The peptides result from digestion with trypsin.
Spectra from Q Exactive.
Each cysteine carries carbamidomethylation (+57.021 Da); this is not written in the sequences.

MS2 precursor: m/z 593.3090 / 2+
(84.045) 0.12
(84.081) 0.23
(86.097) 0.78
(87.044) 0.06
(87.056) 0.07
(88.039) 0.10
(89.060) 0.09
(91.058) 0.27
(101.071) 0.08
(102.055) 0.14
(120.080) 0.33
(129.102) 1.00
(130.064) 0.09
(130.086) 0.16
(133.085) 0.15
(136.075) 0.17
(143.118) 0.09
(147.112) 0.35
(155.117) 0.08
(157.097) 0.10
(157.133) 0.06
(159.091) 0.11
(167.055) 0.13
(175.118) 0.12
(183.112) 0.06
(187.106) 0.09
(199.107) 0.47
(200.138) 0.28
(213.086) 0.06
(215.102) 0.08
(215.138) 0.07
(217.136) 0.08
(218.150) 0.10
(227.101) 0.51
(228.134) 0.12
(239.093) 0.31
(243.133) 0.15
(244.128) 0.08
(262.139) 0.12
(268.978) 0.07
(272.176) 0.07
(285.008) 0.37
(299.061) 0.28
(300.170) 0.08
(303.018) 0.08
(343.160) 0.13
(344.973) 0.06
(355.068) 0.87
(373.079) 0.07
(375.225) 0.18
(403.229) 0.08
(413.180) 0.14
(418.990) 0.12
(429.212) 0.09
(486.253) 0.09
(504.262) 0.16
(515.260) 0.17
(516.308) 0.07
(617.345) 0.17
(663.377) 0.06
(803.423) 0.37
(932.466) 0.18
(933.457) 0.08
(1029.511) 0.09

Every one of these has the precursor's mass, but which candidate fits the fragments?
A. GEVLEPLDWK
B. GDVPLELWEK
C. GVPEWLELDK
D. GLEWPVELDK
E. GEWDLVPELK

C, sequence GVPEWLELDK.

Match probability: 99%
Matched peaks: 129.102 a_2, 86.097 imm L/I, 803.423 y_6, 147.112 y_1, 84.081 imm K-NH3, 375.225 y_3, 932.466 y_7, 515.260 y_8 2+, 617.345 y_5, 504.262 y_4, 130.086 y_1-NH3, 413.180 PEW internal, 102.055 imm E, 262.139 y_2, 84.045 imm E-H2O, 159.091 imm W, 157.097 b_2, 88.039 imm D, 429.212 EWL internal, 486.253 y_4-H2O, 1029.511 y_8, 300.170 y_5-H2O 2+, 244.128 y_2-H2O